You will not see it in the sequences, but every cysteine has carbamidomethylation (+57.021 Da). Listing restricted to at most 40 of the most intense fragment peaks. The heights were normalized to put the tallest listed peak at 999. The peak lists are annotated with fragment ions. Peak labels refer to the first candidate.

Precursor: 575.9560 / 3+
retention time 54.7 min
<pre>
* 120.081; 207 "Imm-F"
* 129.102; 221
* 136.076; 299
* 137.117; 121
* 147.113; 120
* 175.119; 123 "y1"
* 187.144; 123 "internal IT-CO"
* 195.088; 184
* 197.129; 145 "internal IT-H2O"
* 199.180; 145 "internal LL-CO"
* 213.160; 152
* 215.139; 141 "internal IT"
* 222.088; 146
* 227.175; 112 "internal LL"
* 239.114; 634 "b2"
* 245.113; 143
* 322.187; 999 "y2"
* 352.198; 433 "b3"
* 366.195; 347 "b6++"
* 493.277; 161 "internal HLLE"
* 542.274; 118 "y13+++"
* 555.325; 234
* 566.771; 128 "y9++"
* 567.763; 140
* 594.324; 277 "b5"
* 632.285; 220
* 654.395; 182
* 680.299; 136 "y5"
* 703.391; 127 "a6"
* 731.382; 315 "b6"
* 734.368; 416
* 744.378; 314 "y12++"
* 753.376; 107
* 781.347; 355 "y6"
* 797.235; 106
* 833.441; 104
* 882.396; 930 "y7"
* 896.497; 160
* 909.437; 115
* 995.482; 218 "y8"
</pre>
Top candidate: THLLEHITTNEDFR (confident, 99%)
Calculated monoisotopic mass: 1724.8482 Da
Cleavages seen: 10 of 13
Organism: Homo sapiens

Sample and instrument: Origin (species): Homo sapiens. The sample: strain: A549; material: cells; treatment: TNF-alpha; extract: FLAG-TNF receptor complex pull-down, in-gel digestion; method: SILAC labelling; fraction: 5. The experiment used HCD for fragmentation.